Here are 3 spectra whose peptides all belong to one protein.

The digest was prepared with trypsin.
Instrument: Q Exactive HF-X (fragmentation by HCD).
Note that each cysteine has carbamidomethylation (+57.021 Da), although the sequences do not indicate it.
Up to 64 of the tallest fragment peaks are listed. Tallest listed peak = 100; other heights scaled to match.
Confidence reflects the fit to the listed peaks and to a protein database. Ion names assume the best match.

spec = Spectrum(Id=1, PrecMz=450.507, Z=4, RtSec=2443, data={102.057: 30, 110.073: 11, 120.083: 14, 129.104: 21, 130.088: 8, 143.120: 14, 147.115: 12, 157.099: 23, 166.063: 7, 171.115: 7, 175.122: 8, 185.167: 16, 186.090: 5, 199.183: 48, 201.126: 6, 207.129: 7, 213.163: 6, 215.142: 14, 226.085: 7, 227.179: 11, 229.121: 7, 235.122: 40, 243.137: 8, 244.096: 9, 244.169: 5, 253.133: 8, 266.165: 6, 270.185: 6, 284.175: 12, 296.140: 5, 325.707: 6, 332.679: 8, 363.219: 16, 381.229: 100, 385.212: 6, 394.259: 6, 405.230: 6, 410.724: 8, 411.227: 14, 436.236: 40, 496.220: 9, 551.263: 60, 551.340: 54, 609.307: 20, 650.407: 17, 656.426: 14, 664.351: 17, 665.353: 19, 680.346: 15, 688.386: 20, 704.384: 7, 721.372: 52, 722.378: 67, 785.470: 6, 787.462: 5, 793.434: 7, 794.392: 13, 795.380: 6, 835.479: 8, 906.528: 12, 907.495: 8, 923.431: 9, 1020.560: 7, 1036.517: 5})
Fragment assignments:
y1 +K: 147.115
y2 +H: 284.175
y3 +P: 381.229
y5 +GI: 551.340
y6 +V: 650.407
y6++: 325.707
b2 +LL: 227.179
b8: 835.479
b10 +AN: 1020.560
y1-H2O: 129.104
y1-NH3: 130.088
y2-H2O: 266.165
y3-H2O: 363.219
b7-H2O: 704.384
a2: 199.183
int(VGI): 270.185
int(SAH): 296.140
int(AELA): 385.212
int(GIPH): 405.230
E immonium: 102.057
H immonium: 110.073
Candidates, best first:
#1 LLSAHAELANEVGIPHK [secure, 99%]

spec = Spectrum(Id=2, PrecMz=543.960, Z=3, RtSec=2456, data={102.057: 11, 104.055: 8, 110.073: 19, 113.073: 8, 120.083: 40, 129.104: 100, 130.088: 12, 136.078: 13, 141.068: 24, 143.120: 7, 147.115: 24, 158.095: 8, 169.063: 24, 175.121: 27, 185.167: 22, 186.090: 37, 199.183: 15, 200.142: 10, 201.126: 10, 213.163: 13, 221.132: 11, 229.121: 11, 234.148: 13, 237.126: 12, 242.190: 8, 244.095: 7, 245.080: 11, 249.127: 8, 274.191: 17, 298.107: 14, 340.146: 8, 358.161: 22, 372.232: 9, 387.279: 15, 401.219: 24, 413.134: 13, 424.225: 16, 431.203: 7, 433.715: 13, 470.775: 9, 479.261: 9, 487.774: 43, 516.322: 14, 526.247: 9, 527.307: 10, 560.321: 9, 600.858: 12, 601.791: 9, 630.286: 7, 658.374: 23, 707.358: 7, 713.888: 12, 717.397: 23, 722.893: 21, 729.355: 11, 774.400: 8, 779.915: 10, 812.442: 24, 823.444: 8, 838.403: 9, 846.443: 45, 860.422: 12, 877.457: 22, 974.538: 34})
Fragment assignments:
y1 +R: 175.121
y2 +V: 274.191
y3 +I: 387.279
y4 +E: 516.322
y6 +SN: 717.397
y7 +E: 846.443
y8 +K: 974.538
y8++: 487.774
y10++ +LI: 600.858
y11++ +D: 658.374
y12++ +E: 722.893
y13++ +N: 779.915
b2 +AN: 186.090
y8-NH3++: 479.261
y12-H2O++: 713.888
b2-NH3: 169.063
b3-NH3: 298.107
b4-NH3: 413.134
a2: 158.095
E immonium: 102.057
Candidates, best first:
#1 ANEDLIKESNEIVR [secure, 99%]

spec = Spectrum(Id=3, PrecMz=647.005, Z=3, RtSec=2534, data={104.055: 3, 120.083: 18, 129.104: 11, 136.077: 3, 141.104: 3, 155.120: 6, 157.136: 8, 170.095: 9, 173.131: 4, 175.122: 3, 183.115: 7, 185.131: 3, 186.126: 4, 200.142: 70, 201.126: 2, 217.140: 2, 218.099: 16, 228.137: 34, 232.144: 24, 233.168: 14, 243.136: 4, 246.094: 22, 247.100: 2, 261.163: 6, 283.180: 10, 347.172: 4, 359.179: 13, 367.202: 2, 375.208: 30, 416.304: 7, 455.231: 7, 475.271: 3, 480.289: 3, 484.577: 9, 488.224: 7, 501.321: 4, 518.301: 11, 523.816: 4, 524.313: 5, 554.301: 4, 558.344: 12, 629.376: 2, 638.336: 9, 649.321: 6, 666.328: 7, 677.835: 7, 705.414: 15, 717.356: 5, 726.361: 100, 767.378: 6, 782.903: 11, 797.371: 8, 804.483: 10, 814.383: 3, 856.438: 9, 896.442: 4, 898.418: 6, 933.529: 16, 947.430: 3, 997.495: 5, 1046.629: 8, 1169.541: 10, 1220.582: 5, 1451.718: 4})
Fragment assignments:
y1 +R: 175.122
y2 +G: 232.144
y3 +D: 347.172
y4 +K: 475.271
y5 +Y: 638.336
y6 +E: 767.378
y7 +M: 898.418
y8 +V: 997.495
y10 +GD: 1169.541
y11++ +K: 649.321
y12++ +G: 677.835
y13 +P: 1451.718
y13++: 726.361
y14++ +I: 782.903
y15++ +F: 856.438
b2 +NI: 228.137
b3 +F: 375.208
y13-H2O++: 717.356
a2: 200.142
int(GK): 186.126
int(IF-CO): 233.168
int(IF): 261.163
int(PGK): 283.180
int(PGKGD): 455.231
int(PGKGDV): 554.301
M immonium: 104.055
F immonium: 120.083
Y immonium: 136.077
Candidates, best first:
#1 NIFIPGKGDVMEYKDGR [secure, 99%]
Probably co-isolated: NMIEVFGPTRK/2 at m/z 646.36, with b2 246.094, b3 359.179, b4 488.224, y4 501.321, y5 558.344, y6 705.414, y7 804.483, y8 933.529

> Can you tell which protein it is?
Ribonuclease J (rnj, A0A4R9CHE4, Carnobacterium divergens).

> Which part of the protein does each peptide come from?
LLSAHAELANEVGIPHK (392-408), NIFIPGKGDVMEYKDGR (409-425), ANEDLIKESNEIVR (493-506).

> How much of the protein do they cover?
9%, that is 48 of 560 residues.